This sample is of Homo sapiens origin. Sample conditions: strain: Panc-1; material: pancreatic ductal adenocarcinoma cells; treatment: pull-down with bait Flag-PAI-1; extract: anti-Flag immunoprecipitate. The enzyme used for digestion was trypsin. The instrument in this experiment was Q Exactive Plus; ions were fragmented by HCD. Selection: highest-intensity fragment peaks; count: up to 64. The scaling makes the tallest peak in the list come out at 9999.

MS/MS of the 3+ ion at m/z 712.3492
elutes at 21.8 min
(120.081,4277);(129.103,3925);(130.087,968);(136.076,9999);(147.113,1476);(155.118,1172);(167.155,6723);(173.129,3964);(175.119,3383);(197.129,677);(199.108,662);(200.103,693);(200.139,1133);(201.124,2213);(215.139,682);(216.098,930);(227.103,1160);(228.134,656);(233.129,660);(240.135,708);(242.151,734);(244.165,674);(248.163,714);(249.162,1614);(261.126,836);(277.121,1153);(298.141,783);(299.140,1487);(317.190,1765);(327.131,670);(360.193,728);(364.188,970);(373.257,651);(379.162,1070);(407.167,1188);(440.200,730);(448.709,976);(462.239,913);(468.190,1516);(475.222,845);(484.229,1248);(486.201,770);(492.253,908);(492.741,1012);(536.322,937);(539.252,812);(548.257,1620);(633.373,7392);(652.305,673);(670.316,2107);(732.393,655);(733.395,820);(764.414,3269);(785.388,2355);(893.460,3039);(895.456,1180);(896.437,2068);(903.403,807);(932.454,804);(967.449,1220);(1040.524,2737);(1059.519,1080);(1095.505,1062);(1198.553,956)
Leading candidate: (+26)-EKDRDPEAQFEMPYVVR (prob. 40%)
Neutral mass: 2134.026 Da
Explained peaks: 175.119: y1, 373.257: y3, 536.322: y4, 633.373: y5, 317.190: y5²⁺, 764.414: y6, 893.460: y7, 1040.524: y8, 670.316: b5, 448.709: b7²⁺, 967.449: b8, 484.229: b8²⁺, 1095.505: b9, 548.257: b9²⁺, 652.305: b5-H2O, 440.200: b7-NH3²⁺, 475.222: b8-H2O²⁺, 539.252: b9-H2O²⁺, 199.108: internal PE-CO, 200.103: internal AQ, 227.103: internal PE, 233.129: internal PY-CO, 261.126: internal PY, 277.121: internal FE, 298.141: internal PEA, 360.193: internal PYV, 120.081: F immonium, 136.076: Y immonium